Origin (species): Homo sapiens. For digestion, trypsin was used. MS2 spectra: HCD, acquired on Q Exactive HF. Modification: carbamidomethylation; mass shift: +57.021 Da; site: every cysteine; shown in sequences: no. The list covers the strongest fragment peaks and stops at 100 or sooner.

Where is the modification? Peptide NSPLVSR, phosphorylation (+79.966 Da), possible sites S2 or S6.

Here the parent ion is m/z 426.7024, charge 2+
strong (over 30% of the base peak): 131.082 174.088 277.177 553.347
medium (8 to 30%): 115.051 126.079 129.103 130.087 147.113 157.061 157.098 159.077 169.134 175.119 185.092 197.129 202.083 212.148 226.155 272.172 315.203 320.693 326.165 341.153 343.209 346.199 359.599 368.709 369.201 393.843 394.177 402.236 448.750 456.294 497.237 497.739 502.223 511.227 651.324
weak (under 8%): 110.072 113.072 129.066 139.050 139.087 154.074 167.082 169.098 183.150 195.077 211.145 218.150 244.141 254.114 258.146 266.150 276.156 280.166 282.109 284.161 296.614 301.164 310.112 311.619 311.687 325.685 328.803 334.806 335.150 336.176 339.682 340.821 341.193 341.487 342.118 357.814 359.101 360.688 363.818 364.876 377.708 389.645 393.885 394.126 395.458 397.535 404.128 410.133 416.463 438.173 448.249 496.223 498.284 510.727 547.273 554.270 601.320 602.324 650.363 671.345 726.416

Fits S6, not S2: b2 at 202.083, y5^2 at 326.165 and y5 at 651.324. With the modification at S6, the peptide reads NSPLVS(ph)R.

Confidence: firm
Peaks accounted for: a2 174.09; y1 175.12; b2 202.08; y2-98 244.14; y5-98^2 277.18; b3-17 282.11; y6-98^2 320.69; y5^2 326.17; y2 342.12; y3-98 343.21; y4-98 456.29; y5-98 553.35; y4 554.27; y5 651.32